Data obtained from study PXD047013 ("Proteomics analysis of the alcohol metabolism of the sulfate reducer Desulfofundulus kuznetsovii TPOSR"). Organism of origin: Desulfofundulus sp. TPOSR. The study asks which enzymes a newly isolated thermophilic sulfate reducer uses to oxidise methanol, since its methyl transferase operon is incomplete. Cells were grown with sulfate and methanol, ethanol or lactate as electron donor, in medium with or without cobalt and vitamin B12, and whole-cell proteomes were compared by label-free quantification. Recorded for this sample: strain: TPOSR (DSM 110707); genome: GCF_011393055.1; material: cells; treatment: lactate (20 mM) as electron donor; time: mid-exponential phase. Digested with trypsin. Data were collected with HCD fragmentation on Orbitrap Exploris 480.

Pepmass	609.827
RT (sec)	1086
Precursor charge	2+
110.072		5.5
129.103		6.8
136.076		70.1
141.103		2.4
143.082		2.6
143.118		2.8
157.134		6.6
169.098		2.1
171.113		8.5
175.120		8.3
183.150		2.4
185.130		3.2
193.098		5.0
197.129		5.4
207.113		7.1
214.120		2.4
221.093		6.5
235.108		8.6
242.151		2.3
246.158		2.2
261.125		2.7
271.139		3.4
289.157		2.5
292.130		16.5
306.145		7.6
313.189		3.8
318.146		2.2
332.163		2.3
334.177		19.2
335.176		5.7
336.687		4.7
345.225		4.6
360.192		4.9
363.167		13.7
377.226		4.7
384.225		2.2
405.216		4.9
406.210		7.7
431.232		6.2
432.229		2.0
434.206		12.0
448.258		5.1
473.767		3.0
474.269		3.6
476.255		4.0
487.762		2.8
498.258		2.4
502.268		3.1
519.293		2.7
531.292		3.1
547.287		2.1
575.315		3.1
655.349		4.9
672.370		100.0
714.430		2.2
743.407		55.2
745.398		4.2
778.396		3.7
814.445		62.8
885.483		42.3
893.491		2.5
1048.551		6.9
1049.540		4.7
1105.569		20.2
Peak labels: no assignments
First choice: no reliable match
Neutral mass: 1217.639 Da